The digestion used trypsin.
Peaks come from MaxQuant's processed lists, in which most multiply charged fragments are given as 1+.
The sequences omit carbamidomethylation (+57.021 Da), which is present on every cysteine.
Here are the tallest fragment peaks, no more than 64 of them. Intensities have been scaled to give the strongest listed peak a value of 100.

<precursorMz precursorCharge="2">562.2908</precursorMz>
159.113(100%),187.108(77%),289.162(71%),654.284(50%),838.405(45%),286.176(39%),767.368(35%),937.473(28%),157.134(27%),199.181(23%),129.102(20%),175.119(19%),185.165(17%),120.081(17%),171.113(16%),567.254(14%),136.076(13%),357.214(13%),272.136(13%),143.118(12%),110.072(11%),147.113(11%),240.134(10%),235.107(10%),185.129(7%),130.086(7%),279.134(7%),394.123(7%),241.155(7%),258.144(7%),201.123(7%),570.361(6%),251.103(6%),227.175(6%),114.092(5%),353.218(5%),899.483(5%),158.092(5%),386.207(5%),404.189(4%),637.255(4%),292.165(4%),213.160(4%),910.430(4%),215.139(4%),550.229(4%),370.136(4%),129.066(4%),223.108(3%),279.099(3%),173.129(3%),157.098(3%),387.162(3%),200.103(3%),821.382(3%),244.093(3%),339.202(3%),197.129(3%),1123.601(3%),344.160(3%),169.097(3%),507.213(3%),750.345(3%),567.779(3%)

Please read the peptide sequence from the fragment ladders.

Precursor m/z 562.2908 at 2+ works out to 1122.567 Da neutral mass.

y series | from C-terminus | start H2O + H+ (19.018):
y1 175.119: +156.101 = R
y2 289.162: +114.043 = N
y3 404.189: +115.027 = D
y4 567.254: +163.065 = Y
y5 654.284: +87.030 = S
y6 767.368: +113.084 = L/I
y7 838.405: +71.037 = A
y8 937.473: +99.068 = V
Step from the final y ion to the whole peptide (MH+): 186.10 = maybe S + V; order not shown

b ions in order from the N-terminus, measured from a proton (1.007):
b2 187.108: +186.101 = maybe S + V; order not shown
b3 286.176: +99.068 = V
b4 357.214: +71.038 = A

Result: {186.101}VALSYDNR, incomplete where a mass is shown. I and L are not distinguished.

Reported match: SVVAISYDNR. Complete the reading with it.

Gap 186.101 -> SV (186.100)
Whole peptide: calculated 1122.567 Da, measured 1122.567.

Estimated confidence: 0.99
Explained peaks:
y1 +R: 175.119
y2 +N: 289.162
y3 +D: 404.189
y4 +Y: 567.254
y5 +S: 654.284
y6 +I: 767.368
y7 +A: 838.405
y8 +V: 937.473
b2 +SV: 187.108
b3 +V: 286.176
b4 +A: 357.214
y1-NH3: 158.092
y2-NH3: 272.136
y3-NH3: 387.162
y4-NH3: 550.229
y5-NH3: 637.255
y6-NH3: 750.345
y7-NH3: 821.382
b2-H2O: 169.097
b4-H2O: 339.202
a2: 159.113
int VA-CO: 143.118
int AI-CO: 157.134
int VA: 171.113
int IS-CO: 173.129
int AI: 185.129
int IS: 201.123
int SY-CO: 223.108
int SY: 251.103
int YD: 279.099
Imm-Y: 136.076